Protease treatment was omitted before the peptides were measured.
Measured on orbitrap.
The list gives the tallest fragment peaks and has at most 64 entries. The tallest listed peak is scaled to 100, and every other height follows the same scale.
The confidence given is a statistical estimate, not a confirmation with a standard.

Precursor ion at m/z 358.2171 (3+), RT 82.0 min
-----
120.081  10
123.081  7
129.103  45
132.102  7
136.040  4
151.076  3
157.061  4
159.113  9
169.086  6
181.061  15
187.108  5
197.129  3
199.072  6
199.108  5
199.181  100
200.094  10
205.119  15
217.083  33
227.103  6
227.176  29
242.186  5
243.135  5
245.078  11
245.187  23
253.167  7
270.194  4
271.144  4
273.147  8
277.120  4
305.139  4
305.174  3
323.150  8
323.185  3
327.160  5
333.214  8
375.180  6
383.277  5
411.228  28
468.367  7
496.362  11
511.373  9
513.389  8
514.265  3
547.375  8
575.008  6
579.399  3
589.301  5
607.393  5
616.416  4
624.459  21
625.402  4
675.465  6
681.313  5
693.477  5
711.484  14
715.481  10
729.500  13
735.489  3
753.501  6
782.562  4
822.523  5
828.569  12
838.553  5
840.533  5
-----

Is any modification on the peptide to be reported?
None.

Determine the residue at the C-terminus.
Valine, V.

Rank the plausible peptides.
DEIRLLKSV - confident, 99%

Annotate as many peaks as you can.
a2+ 217.08
y2+ 205.12
y7+ 828.57
b2+ 245.08
y6+ 715.48
y3+ 333.21
y2-H2O+ 187.11
b4+ 514.27
b5-H2O++ 305.17

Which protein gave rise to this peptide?
SRSF protein kinase 1 (SRPK1, Q96SB4), residues 123 to 131.

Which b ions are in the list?
b2 and b4.

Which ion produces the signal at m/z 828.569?
m/z 828.569 is identified as y7+, representing the last 7 residues (IRLLKSV), charge 1+.

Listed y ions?
y2, y3, y6 and y7.